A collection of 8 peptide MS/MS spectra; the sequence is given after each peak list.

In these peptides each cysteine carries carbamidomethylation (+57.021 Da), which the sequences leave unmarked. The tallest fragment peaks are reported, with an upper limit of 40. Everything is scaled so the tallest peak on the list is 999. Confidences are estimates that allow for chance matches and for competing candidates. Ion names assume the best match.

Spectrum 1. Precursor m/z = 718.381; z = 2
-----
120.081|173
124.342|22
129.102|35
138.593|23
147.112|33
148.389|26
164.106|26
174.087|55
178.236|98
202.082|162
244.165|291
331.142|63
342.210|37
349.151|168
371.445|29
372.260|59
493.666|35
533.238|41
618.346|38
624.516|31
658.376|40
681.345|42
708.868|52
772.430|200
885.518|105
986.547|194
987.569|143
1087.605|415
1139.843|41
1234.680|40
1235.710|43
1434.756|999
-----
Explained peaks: {"y1": 147.112, "y2": 244.165, "y3": 372.260, "y6": 658.376, "y7": 772.430, "y8": 885.518, "y9": 986.547, "y10": 1087.605, "y11": 1234.680, "b2": 202.082, "b3": 349.151, "y1-H2O": 129.102, "b3-H2O": 331.142, "b5-H2O": 533.238, "a2": 174.087, "imm F": 120.081}
Peptide candidates: {"NSFTTLNNTAKPK": 0.99}
Residues whose order the peaks leave open: N1-S2, N8-A10

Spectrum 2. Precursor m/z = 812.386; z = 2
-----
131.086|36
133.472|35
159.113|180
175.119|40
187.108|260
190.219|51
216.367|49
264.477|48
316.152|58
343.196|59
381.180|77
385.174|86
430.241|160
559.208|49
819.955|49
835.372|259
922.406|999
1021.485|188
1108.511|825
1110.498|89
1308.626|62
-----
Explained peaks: {"y1": 175.119, "y4": 430.241, "y8": 835.372, "y9": 922.406, "y10": 1021.485, "y11": 1108.511, "y13": 1308.626, "b2": 187.108, "b3": 316.152, "b4-H2O": 385.174, "a2": 159.113}
Peptide candidates: {"SVESLSVSGCSTPTGR": 0.99}
Residues whose order the peaks leave open: S1-V2, S4-L5, G9-T12, P13-G15

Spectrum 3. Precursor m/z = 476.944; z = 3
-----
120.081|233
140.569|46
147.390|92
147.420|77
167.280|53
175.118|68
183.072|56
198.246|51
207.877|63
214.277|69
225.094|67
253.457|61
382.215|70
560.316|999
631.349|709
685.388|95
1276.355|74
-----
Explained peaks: {"y1": 175.118, "y5": 560.316, "y6": 631.349, "b7": 685.388}
Peptide candidates: {"QSLTLAALAGSQLR": 0.90}
Residues whose order the peaks leave open: Q1-A7, G10-L13

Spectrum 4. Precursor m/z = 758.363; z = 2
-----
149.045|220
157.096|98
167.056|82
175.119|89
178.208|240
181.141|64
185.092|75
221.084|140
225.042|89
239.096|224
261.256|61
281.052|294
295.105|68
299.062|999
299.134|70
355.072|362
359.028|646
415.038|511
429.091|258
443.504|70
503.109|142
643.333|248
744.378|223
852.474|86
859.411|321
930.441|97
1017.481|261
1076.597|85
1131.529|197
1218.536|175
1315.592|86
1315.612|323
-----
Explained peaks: {"y1": 175.119, "y5": 643.333, "y6": 744.378, "y7": 859.411, "y8": 930.441, "y9": 1017.481, "y10": 1131.529, "y11": 1218.536, "y12": 1315.612, "internal-PSN": 299.134}
Peptide candidates: {"LSPSNSADTPNAWR": 0.99}
Residues whose order the peaks leave open: L1-S2, P10-W13

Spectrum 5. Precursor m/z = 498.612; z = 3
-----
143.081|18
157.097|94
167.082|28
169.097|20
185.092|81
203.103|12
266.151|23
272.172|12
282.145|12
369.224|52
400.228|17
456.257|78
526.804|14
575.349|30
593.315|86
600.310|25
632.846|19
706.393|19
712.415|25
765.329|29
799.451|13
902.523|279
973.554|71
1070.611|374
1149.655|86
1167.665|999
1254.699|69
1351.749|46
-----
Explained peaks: {"y2": 272.172, "y3": 369.224, "y4": 456.257, "y5": 593.315, "y6": 706.393, "y8": 902.523, "y9": 973.554, "y10": 1070.611, "y11": 1167.665, "y12": 1254.699, "y13": 1351.749, "b2": 143.081, "y10-H2O++": 526.804, "y11-H2O": 1149.655, "internal-PS-CO": 157.097, "internal-PS-H2O": 167.082, "internal-AP": 169.097, "internal-PS": 185.092, "internal-PPA": 266.151, "internal-PSP": 282.145}
Peptide candidates: {"AAPSPPAPVLHSPPR": 0.99}
Residues whose order the peaks leave open: P8-V9, P14-R15

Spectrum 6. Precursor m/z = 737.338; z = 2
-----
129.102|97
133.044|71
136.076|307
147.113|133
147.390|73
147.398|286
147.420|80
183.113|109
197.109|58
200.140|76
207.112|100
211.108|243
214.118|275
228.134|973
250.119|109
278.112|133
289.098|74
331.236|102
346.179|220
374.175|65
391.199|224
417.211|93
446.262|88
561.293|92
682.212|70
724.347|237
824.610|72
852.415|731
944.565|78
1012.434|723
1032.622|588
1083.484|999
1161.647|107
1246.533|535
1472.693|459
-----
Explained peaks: {"y1": 147.113, "y3": 331.236, "y4": 446.262, "y5": 561.293, "y6": 724.347, "y8": 852.415, "y9": 1012.434, "y10": 1083.484, "y11": 1246.533, "b2": 228.134, "b3": 391.199, "y1-H2O": 129.102, "b2-NH3": 211.108, "b3-NH3": 374.175, "a2": 200.140, "internal-NY-CO": 250.119, "internal-NY": 278.112, "internal-ACG": 289.098, "imm C(cam)": 133.044, "imm Y": 136.076}
Peptide candidates: {"LNYACGAYDDALK": 0.99}
Residues whose order the peaks leave open: L1-N2, G6-A7, A11-L12

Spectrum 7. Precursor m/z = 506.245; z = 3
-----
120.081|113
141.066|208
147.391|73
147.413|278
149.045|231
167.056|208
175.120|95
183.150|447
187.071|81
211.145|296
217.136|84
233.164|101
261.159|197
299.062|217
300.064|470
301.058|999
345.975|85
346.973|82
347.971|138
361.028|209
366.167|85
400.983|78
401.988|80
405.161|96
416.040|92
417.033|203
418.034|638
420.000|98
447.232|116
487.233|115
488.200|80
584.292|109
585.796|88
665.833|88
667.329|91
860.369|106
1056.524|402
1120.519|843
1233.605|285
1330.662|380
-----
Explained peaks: {"y1": 175.120, "y4": 447.232, "y5": 584.292, "y6++": 366.167, "y7": 860.369, "y8++": 487.233, "y9": 1120.519, "y10": 1233.605, "y11": 1330.662, "y11++": 665.833, "b2": 187.071, "y6-CH4SO": 667.329, "y9-CH4SO": 1056.524, "imm F": 120.081}
Peptide candidates: {"ADPLFLEM[Oxidation]HNSAR": 0.99}
Residues whose order the peaks leave open: A1-D2, N10-A12

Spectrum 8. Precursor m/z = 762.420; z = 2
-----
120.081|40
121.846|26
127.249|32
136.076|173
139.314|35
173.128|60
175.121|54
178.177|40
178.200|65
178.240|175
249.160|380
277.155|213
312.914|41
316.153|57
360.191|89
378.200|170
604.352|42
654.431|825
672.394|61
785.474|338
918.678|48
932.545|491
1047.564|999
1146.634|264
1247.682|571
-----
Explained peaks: {"y1": 175.121, "y6": 654.431, "y7": 785.474, "y8": 932.545, "y9": 1047.564, "y10": 1146.634, "y11": 1247.682, "b2": 277.155, "b3": 378.200, "b3-H2O": 360.191, "a2": 249.160, "internal-TVD": 316.153, "imm F": 120.081, "imm Y": 136.076}
Peptide candidates: {"LYTVDFMPVVLAR": 0.99}
Residues whose order the peaks leave open: L1-Y2, P8-A12

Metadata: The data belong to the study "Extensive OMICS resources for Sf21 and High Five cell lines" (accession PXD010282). The study's record names Spodoptera frugiperda and Trichoplusia ni. The proteins were cleaved with trypsin. Fragment peaks have been charge-reduced to 1+ wherever their charge could be determined.